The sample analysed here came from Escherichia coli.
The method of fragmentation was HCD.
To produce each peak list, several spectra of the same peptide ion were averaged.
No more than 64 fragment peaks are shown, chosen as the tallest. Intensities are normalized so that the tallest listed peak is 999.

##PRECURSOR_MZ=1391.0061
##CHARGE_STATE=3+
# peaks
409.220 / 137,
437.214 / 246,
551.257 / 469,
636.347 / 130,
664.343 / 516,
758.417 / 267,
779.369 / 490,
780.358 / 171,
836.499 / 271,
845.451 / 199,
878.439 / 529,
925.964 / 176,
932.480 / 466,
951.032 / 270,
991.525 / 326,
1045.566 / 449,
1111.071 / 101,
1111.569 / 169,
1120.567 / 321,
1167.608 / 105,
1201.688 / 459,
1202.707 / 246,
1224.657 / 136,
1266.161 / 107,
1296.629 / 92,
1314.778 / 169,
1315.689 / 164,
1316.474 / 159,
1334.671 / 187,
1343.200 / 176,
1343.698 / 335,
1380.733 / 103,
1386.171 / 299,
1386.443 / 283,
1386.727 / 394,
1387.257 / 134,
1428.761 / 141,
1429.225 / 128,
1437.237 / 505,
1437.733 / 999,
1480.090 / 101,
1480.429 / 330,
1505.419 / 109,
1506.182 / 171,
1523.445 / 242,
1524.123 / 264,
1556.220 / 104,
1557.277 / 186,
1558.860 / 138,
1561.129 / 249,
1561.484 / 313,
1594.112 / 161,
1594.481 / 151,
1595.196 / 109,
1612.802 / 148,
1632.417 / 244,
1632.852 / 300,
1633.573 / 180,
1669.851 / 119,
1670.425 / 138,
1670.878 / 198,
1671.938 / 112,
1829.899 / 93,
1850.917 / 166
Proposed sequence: LAVVSTAN[Deamidated]QDSPLM[Oxidation]GEAISGASGFPIM[Oxidation]GLDVWEHAYYLK
ID confidence: low
Interpreted peaks: 1850.917 (y15), 925.964 (y15++), 1437.733 (y26++), 1612.802 (b16-H2O)